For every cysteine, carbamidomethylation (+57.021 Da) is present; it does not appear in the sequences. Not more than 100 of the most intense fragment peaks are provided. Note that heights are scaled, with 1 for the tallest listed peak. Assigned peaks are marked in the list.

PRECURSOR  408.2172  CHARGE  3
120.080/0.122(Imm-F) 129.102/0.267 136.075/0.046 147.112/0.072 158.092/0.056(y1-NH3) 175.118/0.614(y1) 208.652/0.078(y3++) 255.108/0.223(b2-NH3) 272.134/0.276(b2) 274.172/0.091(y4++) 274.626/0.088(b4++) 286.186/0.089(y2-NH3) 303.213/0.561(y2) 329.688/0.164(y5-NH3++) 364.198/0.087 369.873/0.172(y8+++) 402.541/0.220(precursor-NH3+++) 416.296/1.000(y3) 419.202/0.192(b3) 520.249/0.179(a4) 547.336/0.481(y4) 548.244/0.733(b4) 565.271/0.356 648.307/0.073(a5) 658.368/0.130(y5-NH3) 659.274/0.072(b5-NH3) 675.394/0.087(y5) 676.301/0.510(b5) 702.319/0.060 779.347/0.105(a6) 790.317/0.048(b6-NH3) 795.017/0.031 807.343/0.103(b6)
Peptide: DRFEQMLKR 99%
Mods: none
Molecular formula: C52H87N17O15S
Calculated monoisotopic mass: 1221.6288 Da
Mass error: +0.8 ppm
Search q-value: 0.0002
Protein match: Fatty acid synthase (MSMEI_4637, I7GCU8)
Species: Mycolicibacterium smegmatis

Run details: The sample was obtained from Mycolicibacterium smegmatis. Experimental condition: material: cells; genotype: CarD-FLAG; treatment: anhydrotetracycline induction; dose: 1 ng/mL anhydrotetracycline; time: exponential phase (6 h); medium: Middlebrook 7H9 with 0.2% glycerol and 0.05% Tween 80; extract: anti-FLAG immunoprecipitation eluate. Cleavage enzyme: trypsin. Instrument: Orbitrap Fusion Lumos, HCD.